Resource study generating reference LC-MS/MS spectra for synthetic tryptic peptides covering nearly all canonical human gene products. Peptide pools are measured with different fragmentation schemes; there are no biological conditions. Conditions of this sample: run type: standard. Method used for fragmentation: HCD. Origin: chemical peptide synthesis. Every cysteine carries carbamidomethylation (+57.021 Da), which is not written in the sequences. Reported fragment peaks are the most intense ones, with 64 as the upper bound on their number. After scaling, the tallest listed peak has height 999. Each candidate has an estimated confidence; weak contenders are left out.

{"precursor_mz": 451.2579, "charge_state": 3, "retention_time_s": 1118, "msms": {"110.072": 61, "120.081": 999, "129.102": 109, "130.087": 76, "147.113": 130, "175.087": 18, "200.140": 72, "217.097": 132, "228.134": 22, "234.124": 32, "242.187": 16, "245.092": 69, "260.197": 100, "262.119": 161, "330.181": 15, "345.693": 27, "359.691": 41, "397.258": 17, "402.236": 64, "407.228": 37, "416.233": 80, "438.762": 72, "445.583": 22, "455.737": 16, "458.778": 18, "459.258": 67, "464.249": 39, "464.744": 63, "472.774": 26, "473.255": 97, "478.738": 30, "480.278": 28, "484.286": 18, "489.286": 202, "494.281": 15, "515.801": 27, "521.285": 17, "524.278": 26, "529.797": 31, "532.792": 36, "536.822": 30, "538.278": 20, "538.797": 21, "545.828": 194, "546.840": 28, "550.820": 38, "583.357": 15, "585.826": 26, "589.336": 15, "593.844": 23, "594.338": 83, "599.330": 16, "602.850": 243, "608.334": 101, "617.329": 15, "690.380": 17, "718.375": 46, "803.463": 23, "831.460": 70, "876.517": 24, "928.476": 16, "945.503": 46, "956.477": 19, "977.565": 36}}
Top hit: FNITHRVSHIK [99%]
Chemical formula: C61H98N20O15; Mass error: -0.1 ppm; Cleavages seen: 9 of 10; Observed mass: 1350.752 Da; Residues whose order the peaks leave open: H5-R6
Fragment matches: immonium F = 120.081; y10^2+ = 602.850; y8^2+ = 489.286; y9^2+ = 545.828; b2 = 262.119; y1 = 147.113; y1-H2O = 129.102; y2 = 260.197; y10-NH3^2+ = 594.338; y1-NH3 = 130.087; NI-CO internal = 200.140; y7^2+ = 438.762; b2-NH3 = 245.092; y10^3+ = 402.236; immonium H = 110.072; y8 = 977.565; a2 = 234.124; y9-H2O^2+ = 536.822; y8-H2O^2+ = 480.278; y7 = 876.517; y10-H2O^2+ = 593.844; NI internal = 228.134; precursor-NH3^3+ = 445.583; b9-NH3^2+ = 538.278; y4 = 484.286; y3 = 397.258; y2-H2O = 242.187; y5 = 583.357; THRV internal = 494.281